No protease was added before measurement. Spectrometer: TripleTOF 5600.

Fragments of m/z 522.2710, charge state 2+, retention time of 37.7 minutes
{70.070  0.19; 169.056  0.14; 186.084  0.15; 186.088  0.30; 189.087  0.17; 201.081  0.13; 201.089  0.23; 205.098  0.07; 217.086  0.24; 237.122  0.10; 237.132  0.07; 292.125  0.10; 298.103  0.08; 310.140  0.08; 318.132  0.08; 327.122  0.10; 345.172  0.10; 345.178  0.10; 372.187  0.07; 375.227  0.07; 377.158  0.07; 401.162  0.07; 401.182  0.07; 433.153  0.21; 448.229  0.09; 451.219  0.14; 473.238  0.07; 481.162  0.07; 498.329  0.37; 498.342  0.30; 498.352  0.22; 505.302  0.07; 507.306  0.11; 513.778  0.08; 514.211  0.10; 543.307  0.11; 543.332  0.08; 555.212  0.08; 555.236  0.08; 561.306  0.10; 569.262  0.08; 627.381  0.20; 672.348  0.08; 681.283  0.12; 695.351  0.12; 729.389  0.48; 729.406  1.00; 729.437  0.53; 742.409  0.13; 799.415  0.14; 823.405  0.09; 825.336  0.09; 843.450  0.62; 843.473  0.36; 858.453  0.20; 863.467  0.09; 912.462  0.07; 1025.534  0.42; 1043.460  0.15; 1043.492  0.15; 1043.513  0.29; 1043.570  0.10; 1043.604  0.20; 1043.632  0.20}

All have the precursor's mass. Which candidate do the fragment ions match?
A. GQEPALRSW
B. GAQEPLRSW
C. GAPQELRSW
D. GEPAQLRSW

Option A, GQEPALRSW. A count of matched b and y ions gives 7 for A, 4 for B, 4 for C and 4 for D.

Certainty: 99%
Assignments: 186.088 = b2; 205.098 = y1; 292.125 = y2; 298.103 = b3-NH3; 448.229 = y3; 543.307 = y4-H2O; 561.306 = y4; 729.406 = y6; 858.453 = y7